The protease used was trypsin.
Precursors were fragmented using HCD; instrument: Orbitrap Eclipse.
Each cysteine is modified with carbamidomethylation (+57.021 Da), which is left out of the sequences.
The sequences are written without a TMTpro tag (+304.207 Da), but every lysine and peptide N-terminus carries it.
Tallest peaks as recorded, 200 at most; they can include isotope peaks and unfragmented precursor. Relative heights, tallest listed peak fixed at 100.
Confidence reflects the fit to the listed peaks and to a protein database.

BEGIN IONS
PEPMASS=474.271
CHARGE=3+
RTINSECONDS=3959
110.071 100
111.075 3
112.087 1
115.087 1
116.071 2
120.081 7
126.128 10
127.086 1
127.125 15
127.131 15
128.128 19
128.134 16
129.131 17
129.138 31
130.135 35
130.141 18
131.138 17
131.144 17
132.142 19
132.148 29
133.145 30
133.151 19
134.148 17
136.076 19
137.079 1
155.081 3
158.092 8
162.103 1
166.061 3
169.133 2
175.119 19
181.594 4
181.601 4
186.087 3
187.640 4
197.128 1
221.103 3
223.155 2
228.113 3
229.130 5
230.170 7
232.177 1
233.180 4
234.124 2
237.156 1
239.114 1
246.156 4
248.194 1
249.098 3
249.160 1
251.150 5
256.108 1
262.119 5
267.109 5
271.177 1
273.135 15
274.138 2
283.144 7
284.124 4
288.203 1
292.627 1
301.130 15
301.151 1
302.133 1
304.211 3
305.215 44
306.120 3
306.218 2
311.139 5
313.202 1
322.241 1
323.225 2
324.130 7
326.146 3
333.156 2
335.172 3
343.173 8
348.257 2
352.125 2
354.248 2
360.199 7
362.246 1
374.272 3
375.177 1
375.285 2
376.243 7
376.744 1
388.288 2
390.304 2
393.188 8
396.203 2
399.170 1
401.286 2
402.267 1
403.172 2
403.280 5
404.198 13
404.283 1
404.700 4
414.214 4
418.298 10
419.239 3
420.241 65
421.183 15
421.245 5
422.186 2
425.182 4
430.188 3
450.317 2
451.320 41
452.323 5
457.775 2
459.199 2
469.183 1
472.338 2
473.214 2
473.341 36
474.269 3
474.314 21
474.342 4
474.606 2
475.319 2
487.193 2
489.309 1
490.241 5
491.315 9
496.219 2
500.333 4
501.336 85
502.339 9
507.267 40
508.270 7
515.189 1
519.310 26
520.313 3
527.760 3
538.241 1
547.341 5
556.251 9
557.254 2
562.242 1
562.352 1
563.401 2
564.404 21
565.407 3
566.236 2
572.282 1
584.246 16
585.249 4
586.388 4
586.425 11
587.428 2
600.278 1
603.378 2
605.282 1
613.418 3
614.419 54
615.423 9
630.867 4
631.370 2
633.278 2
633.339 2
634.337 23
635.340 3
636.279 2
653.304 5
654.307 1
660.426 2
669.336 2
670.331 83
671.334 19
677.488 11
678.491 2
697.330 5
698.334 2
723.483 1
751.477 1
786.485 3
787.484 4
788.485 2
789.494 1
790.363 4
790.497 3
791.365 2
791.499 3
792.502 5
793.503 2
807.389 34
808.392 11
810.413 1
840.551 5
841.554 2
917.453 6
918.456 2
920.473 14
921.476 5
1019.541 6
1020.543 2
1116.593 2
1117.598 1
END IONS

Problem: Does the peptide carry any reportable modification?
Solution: Negative.

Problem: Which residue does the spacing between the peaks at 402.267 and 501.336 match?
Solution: The match is valine (V): gap 99.069, residue mass 99.068.

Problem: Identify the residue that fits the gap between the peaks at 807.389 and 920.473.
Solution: Taking the difference yields 113.084, in agreement with leucine or isoleucine (L/I), residue mass 113.084.

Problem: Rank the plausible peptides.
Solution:
1. PVLHYFNAR | firm

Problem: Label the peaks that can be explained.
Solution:
* 175.119 = y(1)
* 246.156 = y(2)
* 360.199 = y(3)
* 507.267 = y(4)
* 670.331 = y(5)
* 807.389 = y(6)
* 404.198 = y(6)^2
* 920.473 = y(7)
* 1019.541 = y(8)
* 402.267 = b(1)
* 501.336 = b(2)
* 614.419 = b(3)
* 751.477 = b(4)
* 376.243 = b(4)^2
* 457.775 = b(5)^2
* 158.092 = y(1)-NH3
* 229.130 = y(2)-NH3
* 343.173 = y(3)-NH3
* 490.241 = y(4)-NH3
* 653.304 = y(5)-NH3
* 790.363 = y(6)-NH3
* 374.272 = a(1)
* 586.425 = a(3)
* 723.483 = a(4)
* 474.269 = parent^3
* 186.087 = int NA
* 223.155 = int LH-CO
* 234.124 = int FN-CO
* 251.150 = int LH
* 262.119 = int FN
* 273.135 = int HY-CO
* 283.144 = int YF-CO
* 301.130 = int HY
* 311.139 = int YF
* 333.156 = int FNA
* 414.214 = int LHY
* 425.182 = int YFN
* 496.219 = int YFNA
* 562.242 = int HYFN
* 110.071 = immonium H
* 112.087 = immonium R-NH3
* 120.081 = immonium F
* 136.076 = immonium Y
* 305.215 = whole tag
* 126.128 = tag reporter
* 127.125 = tag reporter
* 127.131 = tag reporter
* 128.128 = tag reporter
* 128.134 = tag reporter
* 129.131 = tag reporter
* 129.138 = tag reporter
* 130.135 = tag reporter
* 130.141 = tag reporter
* 131.138 = tag reporter
* 131.144 = tag reporter
* 132.142 = tag reporter
* 132.148 = tag reporter
* 133.145 = tag reporter
* 133.151 = tag reporter
* 134.148 = tag reporter
* 111.075 = immonium H 13C
* 137.079 = immonium Y 13C
* 274.138 = int HY-CO 13C
* 302.133 = int HY 13C
* 306.218 = whole tag 13C
* 376.744 = b(4)^2 13C
* 404.700 = y(6)^2 13C
* 474.606 = parent^3 13C
* 502.339 = b(2) 13C
* 508.270 = y(4) 13C
* 587.428 = a(3) 13C
* 615.423 = b(3) 13C
* 654.307 = y(5)-NH3 13C
* 671.334 = y(5) 13C
* 791.365 = y(6)-NH3 13C
* 808.392 = y(6) 13C
* 921.476 = y(7) 13C
* 1020.543 = y(8) 13C

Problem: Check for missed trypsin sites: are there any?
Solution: Zero.

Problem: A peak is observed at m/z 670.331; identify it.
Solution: At m/z 670.331: y(5), corresponding to the last 5 residues (YFNAR), charge 1+.

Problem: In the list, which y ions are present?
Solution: y1, y2, y3, y4, y5, y6, y7 and y8.

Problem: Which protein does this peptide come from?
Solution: Glutathione S-transferase A1 (Gsta1, P13745), residues 5 to 13; number of other genes with the same peptide: 1.